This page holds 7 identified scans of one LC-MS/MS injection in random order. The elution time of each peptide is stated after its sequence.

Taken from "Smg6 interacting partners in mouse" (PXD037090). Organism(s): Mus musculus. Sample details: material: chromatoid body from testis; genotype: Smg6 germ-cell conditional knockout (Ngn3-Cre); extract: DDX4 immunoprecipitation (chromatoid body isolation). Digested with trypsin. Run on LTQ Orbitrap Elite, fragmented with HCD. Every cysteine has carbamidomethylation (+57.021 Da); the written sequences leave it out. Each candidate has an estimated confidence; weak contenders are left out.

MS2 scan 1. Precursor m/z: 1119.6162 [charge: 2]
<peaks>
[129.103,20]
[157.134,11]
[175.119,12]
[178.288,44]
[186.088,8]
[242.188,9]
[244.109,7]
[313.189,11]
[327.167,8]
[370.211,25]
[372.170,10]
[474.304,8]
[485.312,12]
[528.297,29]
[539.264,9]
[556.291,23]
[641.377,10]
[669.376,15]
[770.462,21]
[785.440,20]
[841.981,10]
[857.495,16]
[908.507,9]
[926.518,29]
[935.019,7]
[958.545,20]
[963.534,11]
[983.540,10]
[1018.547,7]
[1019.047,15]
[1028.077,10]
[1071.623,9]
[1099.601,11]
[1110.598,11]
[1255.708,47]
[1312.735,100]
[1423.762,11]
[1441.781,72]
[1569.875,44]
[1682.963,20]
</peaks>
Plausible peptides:
1. AIQGWLKEGPSLTSPAQVLSR	0.99
Interpreted peaks:
a2: 157.134
y1: 175.119
internal QG: 186.088
internal LK: 242.188
internal GW: 244.109
b3: 313.189
b4: 370.211
internal QGW: 372.170
y4: 474.304
a5: 528.297
b5-NH3: 539.264
b5: 556.291
b6: 669.376
y7: 770.462
y15 2+: 785.440
y16 2+: 841.981
y8: 857.495
b8-H2O: 908.507
b8: 926.518
y17 2+: 935.019
y9: 958.545
y18 2+: 963.534
b9: 983.540
y19-H2O 2+: 1018.547
y19-NH3 2+: 1019.047
y10: 1071.623
y12: 1255.708
y13: 1312.735
y14-H2O: 1423.762
y14: 1441.781
y15: 1569.875
y16: 1682.963
Eluted at 24.4 min

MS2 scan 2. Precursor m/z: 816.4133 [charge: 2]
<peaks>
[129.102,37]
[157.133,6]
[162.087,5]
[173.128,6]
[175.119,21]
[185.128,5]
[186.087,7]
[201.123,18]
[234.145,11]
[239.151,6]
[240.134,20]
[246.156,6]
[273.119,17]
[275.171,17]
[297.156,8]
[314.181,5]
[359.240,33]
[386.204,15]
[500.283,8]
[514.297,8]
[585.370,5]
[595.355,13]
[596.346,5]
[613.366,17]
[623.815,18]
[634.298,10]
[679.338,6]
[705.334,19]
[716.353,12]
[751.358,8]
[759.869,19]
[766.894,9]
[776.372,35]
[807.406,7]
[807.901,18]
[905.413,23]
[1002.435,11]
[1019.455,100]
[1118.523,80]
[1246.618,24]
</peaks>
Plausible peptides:
1. ISGQKVNEAACDIAR	0.99
Interpreted peaks:
internal IA-CO: 157.133
a2: 173.128
y1: 175.119
internal IA: 185.128
internal GQ: 186.087
b2: 201.123
b3-H2O: 240.134
y2: 246.156
internal SGQ: 273.119
internal GQK: 314.181
y3: 359.240
b4: 386.204
b5: 514.297
a6: 585.370
b6-H2O: 595.355
b6-NH3: 596.346
b6: 613.366
y11 2+: 623.815
y5: 634.298
y6: 705.334
y13 2+: 716.353
y14-NH3 2+: 751.358
y14 2+: 759.869
y7: 776.372
parent-H2O 2+: 807.406
parent-NH3 2+: 807.901
y8: 905.413
y9-NH3: 1002.435
y9: 1019.455
y10: 1118.523
y11: 1246.618
Eluted at 11.0 min

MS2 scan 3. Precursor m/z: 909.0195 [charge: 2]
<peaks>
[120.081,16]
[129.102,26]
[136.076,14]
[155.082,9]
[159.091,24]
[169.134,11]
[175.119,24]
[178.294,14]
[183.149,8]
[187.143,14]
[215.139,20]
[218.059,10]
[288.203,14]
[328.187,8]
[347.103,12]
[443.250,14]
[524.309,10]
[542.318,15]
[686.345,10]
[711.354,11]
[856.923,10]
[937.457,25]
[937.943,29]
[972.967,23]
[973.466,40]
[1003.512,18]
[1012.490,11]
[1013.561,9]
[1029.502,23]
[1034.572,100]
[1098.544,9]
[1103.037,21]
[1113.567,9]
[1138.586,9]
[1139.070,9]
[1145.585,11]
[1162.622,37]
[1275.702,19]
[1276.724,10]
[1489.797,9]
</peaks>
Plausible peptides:
1. TLIDVLQPLIAEHQAR	0.99
Interpreted peaks:
y1: 175.119
a2: 187.143
b2: 215.139
internal IDV: 328.187
b4: 443.250
b5-H2O: 524.309
b5: 542.318
y6: 711.354
y9: 1034.572
y10: 1162.622
y11: 1275.702
y13: 1489.797
Eluted at 28.5 min

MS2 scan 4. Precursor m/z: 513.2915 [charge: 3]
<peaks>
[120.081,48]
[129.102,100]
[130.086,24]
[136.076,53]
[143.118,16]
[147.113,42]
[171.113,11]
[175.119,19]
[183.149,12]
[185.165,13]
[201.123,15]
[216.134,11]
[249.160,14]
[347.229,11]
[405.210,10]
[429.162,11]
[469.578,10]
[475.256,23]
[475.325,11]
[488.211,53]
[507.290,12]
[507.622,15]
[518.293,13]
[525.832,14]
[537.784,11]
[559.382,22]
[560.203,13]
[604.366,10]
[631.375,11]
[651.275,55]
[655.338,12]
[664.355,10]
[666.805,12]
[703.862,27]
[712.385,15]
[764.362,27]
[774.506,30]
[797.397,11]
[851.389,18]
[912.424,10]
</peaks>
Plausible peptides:
1. RTDDYLSKLVTVK	0.99
Interpreted peaks:
y1-H2O: 129.102
y1-NH3: 130.086
immonium Y: 136.076
y1: 147.113
internal LS: 201.123
internal SK: 216.134
y3: 347.229
b4: 488.211
parent-H2O 3+: 507.290
parent-H2O 3+ isotope: 507.622
y9 2+: 525.832
b9-H2O 2+: 537.784
y5: 559.382
b5: 651.275
b6: 764.362
y7: 774.506
b7: 851.389
Eluted at 18.4 min

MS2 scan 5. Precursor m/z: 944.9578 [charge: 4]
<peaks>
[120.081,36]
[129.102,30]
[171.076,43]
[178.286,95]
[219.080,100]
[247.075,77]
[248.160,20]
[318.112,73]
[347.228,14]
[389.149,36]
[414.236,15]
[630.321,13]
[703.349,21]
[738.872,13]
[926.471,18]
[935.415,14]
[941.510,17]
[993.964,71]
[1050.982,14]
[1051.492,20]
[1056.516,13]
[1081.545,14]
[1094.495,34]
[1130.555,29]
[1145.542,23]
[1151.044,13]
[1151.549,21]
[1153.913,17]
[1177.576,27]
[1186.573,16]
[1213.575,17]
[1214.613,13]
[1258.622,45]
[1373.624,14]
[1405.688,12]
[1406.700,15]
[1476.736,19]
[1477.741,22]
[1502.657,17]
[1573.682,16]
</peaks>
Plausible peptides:
1. DMAAFNERPIIFALSNPTSKAECSAEQCYKVTK	0.99
Interpreted peaks:
immonium F: 120.081
y1-H2O: 129.102
a2: 219.080
b2: 247.075
y2: 248.160
b3: 318.112
y3: 347.228
b4: 389.149
internal PTSK: 414.236
b12 2+: 703.349
b13 2+: 738.872
y7: 926.471
b8: 935.415
y17 2+: 993.964
y18 2+: 1050.982
y18 2+ isotope: 1051.492
y19 2+: 1094.495
b10: 1145.542
y20 2+: 1151.044
y20 2+ isotope: 1151.549
y30 3+: 1153.913
y31 3+: 1177.576
y21 2+: 1186.573
y10: 1213.575
b11: 1258.622
y11: 1373.624
b12: 1405.688
b12 isotope: 1406.700
b13: 1476.736
b13 isotope: 1477.741
y12: 1502.657
y13: 1573.682
Eluted at 24.3 min

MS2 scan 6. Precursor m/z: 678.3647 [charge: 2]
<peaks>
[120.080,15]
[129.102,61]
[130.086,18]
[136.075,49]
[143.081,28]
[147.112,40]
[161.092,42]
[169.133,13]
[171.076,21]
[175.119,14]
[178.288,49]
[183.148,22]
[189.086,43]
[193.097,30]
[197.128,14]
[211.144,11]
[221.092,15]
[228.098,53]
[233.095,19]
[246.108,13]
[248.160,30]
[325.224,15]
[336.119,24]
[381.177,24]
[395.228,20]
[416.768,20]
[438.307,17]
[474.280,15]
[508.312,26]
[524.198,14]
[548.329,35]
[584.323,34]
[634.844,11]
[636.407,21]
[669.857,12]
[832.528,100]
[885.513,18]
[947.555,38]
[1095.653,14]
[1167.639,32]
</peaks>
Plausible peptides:
1. STGYDPVKLFTK	0.99
Interpreted peaks:
immonium F: 120.080
y1-H2O: 129.102
y1-NH3: 130.086
immonium Y: 136.075
y1: 147.112
a2: 161.092
internal PV-CO: 169.133
b2-H2O: 171.076
b2: 189.086
internal GY-CO: 193.097
internal PV: 197.128
internal GY: 221.092
b3-H2O: 228.098
b3: 246.108
y2: 248.160
internal PVK: 325.224
internal GYD: 336.119
y3: 395.228
y7 2+: 416.768
internal PVKL: 438.307
y8 2+: 474.280
y4: 508.312
b5: 524.198
y10 2+: 584.323
y11 2+: 634.844
y5: 636.407
y7: 832.528
y8: 947.555
y10: 1167.639
Eluted at 19.7 min

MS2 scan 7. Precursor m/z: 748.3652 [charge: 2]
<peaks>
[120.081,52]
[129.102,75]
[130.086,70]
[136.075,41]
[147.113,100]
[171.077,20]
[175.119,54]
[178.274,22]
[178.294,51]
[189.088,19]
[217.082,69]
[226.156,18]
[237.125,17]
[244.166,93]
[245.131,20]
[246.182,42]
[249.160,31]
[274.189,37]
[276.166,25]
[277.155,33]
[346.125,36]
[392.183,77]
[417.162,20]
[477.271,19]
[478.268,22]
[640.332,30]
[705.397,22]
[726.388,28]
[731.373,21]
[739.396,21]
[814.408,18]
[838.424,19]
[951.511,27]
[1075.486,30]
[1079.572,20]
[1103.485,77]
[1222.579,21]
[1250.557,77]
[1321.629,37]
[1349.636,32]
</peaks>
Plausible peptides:
1. TDEAQIRCEFVK	0.99
Interpreted peaks:
immonium F: 120.081
y1-H2O: 129.102
y1-NH3: 130.086
y1: 147.113
a2: 189.088
b2: 217.082
y2: 246.182
b3: 346.125
b4: 417.162
y10 2+: 640.332
b7: 814.408
y6: 838.424
y7: 951.511
a9: 1075.486
y8: 1079.572
b9: 1103.485
b10: 1250.557
a11: 1321.629
b11: 1349.636
Eluted at 14.1 min